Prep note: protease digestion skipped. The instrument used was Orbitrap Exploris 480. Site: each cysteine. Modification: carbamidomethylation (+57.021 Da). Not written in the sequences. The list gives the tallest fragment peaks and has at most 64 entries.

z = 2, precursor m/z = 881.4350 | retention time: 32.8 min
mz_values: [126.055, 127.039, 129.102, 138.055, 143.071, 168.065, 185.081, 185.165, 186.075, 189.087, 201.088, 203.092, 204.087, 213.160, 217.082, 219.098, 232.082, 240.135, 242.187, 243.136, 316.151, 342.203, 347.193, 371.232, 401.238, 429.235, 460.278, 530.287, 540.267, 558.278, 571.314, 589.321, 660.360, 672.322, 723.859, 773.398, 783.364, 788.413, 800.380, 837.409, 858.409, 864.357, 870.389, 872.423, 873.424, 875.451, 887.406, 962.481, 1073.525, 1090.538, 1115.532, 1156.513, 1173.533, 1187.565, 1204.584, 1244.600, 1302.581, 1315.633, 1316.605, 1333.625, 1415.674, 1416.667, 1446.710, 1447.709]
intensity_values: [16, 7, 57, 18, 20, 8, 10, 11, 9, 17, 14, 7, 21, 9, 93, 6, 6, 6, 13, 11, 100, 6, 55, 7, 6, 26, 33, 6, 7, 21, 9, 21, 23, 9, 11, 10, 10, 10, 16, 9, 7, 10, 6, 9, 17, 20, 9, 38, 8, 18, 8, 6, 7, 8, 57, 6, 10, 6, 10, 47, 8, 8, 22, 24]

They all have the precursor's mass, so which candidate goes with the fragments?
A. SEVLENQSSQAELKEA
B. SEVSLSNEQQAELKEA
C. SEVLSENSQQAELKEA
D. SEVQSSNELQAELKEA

Answer: A (SEVLENQSSQAELKEA). The matched b and y ions number 24 for A, 14 for B, 16 for C and 14 for D.

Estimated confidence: 0.99
Peak identities:
ion	m/z
int VL-CO	185.165
a2	189.087
y2-H2O	201.088
int VL	213.160
b2	217.082
y2	219.098
int LK	242.187
int LE	243.136
b3	316.151
int EVL	342.203
y3	347.193
int ELK	371.232
a4	401.238
b4	429.235
y4	460.278
a5	530.287
b5-H2O	540.267
b5	558.278
y5-H2O	571.314
y5	589.321
y6	660.360
b6	672.322
y13²⁺	723.859
y14²⁺	773.398
y7	788.413
b7	800.380
b8-NH3	870.389
parent-H2O²⁺	872.423
y8	875.451
b8	887.406
y9	962.481
y10	1090.538
b11-NH3	1156.513
b11	1173.533
y11-NH3	1187.565
y11	1204.584
b12	1302.581
y12-NH3	1316.605
y12	1333.625
b13	1415.674
b13 iso1	1416.667
y13	1446.710
y13 iso1	1447.709